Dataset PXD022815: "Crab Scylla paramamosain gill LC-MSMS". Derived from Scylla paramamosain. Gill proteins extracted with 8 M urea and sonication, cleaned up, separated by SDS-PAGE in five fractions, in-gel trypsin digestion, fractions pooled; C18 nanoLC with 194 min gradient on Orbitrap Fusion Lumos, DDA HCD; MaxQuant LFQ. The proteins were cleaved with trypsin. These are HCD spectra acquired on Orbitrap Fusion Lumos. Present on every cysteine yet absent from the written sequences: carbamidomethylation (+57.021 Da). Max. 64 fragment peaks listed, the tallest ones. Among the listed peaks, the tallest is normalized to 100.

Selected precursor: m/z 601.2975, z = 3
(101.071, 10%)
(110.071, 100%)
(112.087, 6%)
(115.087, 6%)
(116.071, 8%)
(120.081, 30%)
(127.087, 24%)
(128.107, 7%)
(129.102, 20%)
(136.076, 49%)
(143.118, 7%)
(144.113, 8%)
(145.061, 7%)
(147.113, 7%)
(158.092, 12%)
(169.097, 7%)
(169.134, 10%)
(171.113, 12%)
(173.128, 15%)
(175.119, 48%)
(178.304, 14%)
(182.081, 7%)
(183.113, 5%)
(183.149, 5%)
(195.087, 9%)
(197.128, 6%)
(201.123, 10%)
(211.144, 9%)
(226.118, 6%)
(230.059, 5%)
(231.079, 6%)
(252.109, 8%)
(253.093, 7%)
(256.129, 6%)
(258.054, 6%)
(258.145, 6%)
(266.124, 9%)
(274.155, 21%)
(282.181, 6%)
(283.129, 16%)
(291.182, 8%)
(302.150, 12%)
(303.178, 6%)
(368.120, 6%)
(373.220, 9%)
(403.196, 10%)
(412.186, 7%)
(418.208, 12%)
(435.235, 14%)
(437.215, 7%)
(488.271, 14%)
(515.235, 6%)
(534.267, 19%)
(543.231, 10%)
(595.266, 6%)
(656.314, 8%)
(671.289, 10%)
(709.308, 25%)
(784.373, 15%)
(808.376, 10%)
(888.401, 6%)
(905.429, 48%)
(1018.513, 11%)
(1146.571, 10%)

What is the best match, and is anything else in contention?
LGANYHQIPVNCPYR
Assignment confidence: 0.99
Other contenders: -

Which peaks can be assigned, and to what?
101.07 = immonium Q | 110.07 = immonium H | 112.09 = immonium R-NH3 | 136.08 = immonium Y | 143.12 = a2 | 158.09 = y1-NH3 | 169.13 = int(PV-CO) | 171.11 = b2 | 175.12 = y1 | 183.15 = int(IP-CO) | 197.13 = int(PV) | 211.14 = int(IP) | 266.12 = int(HQ) | 418.21 = y3-NH3 | 435.24 = y3 | 543.23 = int(NYHQ) | 595.27 = y4 | 656.31 = b6 | 709.31 = y5 | 784.37 = b7 | 808.38 = y6 | 888.40 = y7-NH3 | 905.43 = y7 | 1018.51 = y8 | 1146.57 = y9

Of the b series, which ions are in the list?
b2, b6 and b7.

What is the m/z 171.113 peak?
The ion b2 accounts for m/z 171.113: the first 2 residues (LG), charge 1+.